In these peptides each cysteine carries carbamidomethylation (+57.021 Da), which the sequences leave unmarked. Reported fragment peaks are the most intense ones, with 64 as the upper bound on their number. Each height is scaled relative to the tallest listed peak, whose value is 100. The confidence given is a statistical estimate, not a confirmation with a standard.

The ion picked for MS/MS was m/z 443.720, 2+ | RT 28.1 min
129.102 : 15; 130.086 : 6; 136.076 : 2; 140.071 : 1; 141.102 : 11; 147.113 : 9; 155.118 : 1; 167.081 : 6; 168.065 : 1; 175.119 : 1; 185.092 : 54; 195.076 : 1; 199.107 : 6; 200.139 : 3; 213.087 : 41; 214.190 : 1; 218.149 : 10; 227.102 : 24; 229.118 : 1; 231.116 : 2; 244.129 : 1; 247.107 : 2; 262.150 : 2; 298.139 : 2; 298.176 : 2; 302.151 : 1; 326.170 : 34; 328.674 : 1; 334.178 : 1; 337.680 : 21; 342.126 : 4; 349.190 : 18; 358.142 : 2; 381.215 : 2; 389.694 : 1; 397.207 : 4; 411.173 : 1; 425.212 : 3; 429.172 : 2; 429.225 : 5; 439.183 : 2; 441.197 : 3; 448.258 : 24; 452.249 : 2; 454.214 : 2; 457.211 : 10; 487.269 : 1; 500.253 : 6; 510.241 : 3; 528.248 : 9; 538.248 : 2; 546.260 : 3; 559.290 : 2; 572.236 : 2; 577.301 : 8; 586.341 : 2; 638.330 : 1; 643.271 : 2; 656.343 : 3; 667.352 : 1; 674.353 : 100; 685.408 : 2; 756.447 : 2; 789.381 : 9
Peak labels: y6 at 674.353, a2 at 185.092, b2 at 213.087, int(PEV) at 326.170, int(PE) at 227.102, y4 at 448.258, y6++ at 337.680, y3 at 349.190, y1-H2O at 129.102, y2 at 218.149, int(PEVM) at 457.211, int(PEVMA) at 528.248, y7 at 789.381, y1 at 147.113, y5 at 577.301, int(PE-CO) at 199.107, y1-NH3 at 130.086, y2-H2O at 200.139, y6-H2O at 656.343, int(DPEV) at 441.197, b5 at 538.248, y5-H2O at 559.290, b4 at 439.183, int(VM) at 231.116, int(EV) at 229.118, int(VMA) at 302.151, b2-H2O at 195.076, y6-H2O++ at 328.674
Peptide: PDPEVMAK
Chance of being right: 99%
Chemical formula: C38H63N9O13S | Monoisotopic mass: 885.4266 Da | Matched intensity: 82% | Measured neutral mass: 885.425 Da | Residues the ladder does not order: none

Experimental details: The sample was sourced from Homo sapiens. Fragment ions were generated by HCD.